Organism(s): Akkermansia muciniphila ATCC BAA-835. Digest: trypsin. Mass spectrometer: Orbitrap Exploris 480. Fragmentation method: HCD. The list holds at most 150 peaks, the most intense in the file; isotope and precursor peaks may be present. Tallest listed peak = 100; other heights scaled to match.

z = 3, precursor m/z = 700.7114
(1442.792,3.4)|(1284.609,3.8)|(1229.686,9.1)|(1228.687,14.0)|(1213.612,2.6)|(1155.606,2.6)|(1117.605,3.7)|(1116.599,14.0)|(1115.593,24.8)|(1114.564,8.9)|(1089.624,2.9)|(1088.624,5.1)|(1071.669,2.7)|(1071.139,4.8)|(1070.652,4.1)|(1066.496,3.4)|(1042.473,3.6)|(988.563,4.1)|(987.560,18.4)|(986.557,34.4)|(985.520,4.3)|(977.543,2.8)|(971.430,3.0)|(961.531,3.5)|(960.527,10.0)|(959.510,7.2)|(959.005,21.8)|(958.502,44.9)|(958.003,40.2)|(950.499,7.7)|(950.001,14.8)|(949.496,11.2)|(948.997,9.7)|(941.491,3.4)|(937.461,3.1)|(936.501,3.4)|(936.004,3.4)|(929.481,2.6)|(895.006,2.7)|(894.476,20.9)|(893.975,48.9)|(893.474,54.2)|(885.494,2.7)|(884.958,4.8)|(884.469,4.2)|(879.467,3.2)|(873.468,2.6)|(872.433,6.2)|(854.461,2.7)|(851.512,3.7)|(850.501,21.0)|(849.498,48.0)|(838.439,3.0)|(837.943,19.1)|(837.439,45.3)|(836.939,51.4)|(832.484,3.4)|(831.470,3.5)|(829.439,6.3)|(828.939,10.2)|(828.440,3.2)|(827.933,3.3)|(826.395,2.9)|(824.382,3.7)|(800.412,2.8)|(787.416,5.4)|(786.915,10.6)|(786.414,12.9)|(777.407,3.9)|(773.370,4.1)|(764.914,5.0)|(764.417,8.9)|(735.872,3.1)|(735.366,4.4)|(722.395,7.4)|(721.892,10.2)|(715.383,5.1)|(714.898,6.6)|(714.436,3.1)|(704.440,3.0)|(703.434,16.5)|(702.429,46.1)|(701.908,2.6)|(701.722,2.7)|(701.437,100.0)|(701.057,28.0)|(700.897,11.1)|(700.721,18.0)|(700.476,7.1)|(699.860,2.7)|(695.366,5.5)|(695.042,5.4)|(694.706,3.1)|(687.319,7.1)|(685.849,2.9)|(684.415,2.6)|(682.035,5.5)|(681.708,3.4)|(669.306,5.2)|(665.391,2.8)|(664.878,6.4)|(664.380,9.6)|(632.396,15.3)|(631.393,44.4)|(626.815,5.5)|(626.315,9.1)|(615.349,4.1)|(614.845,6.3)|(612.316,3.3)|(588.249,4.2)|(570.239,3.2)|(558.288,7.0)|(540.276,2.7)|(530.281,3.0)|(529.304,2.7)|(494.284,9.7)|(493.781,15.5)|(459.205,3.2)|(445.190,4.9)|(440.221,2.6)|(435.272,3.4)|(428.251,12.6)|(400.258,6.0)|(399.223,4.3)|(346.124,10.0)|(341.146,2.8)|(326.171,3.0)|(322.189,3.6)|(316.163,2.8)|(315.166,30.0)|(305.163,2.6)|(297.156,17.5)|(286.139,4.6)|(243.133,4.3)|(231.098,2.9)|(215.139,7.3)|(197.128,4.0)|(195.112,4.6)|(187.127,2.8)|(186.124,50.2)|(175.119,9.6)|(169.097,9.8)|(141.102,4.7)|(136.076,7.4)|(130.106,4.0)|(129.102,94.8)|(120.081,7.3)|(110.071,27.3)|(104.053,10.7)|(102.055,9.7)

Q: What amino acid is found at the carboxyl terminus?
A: Arginine, i.e. R.

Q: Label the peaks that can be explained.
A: 175.119 = y1, 322.189 = y2, 435.272 = y3, 631.393 = y5, 702.429 = y6, 849.498 = y7, 986.557 = y8, 493.781 = y8 2+, 1115.593 = y9, 1228.687 = y10, 614.845 = y10 2+, 664.380 = y11 2+, 1442.792 = y12, 721.892 = y12 2+, 786.414 = y13 2+, 836.939 = y14 2+, 893.474 = y15 2+, 958.003 = y16 2+, 186.124 = b2, 315.166 = b3, 428.251 = b4, 773.370 = b7, 872.433 = b8, 985.520 = b9, 1114.564 = b10, 626.315 = b11 2+, 735.366 = b13 2+, 305.163 = y2-NH3, 777.407 = y13-H2O 2+, 827.933 = y14-H2O 2+, 884.469 = y15-H2O 2+, 948.997 = y16-H2O 2+, 169.097 = b2-NH3, 297.156 = b3-H2O, 400.258 = a4, 694.706 = precursor-H2O 3+, 197.128 = internal PV, 215.139 = internal IT, 231.098 = internal TE, 243.133 = internal EI, 316.163 = internal FAP, 346.124 = internal TED, 445.190 = internal TEDV, 459.205 = internal ITED, 102.055 = E immonium, 110.071 = H immonium, 120.081 = F immonium, 187.127 = b2 isotope, 494.284 = y8 2+ isotope, 615.349 = y10 2+ isotope, 626.815 = b11 2+ isotope, 632.396 = y5 isotope, 664.878 = y11 2+ isotope, 695.042 = precursor-H2O 3+ isotope, 703.434 = y6 isotope, 704.440 = y6 2nd isotope, 722.395 = y12 2+ isotope, 735.872 = b13 2+ isotope, 786.915 = y13 2+ isotope, 787.416 = y13 2+ 2nd isotope, 828.440 = y14-H2O 2+ isotope, 837.439 = y14 2+ isotope, 837.943 = y14 2+ 2nd isotope, 838.439 = y14 2+ 3rd isotope, 850.501 = y7 isotope, 851.512 = y7 2nd isotope, 893.975 = y15 2+ isotope, 894.476 = y15 2+ 2nd isotope, 949.496 = y16-H2O 2+ isotope, 950.001 = y16-H2O 2+ 2nd isotope, 950.499 = y16-H2O 2+ 3rd isotope, 958.502 = y16 2+ isotope, 959.005 = y16 2+ 2nd isotope, 959.510 = y16 2+ 3rd isotope, 987.560 = y8 isotope, 988.563 = y8 2nd isotope, 1116.599 = y9 isotope, 1117.605 = y9 2nd isotope, 1229.686 = y10 isotope

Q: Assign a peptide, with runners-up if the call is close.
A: GKEITEDVLEHFAPVIFR
P(correct): 99%

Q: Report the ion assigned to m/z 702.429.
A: At m/z 702.429: y6, corresponding to the last 6 residues (APVIFR), charge 1+.

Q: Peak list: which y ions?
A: y1, y2, y3, y5, y6, y7, y8, y9, y10, y11, y12, y13, y14, y15 and y16.

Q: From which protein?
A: Ornithine carbamoyltransferase (arcB, B2UML6), residues 266 to 283.

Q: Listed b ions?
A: b2, b3, b4, b7, b8, b9, b10, b11 and b13.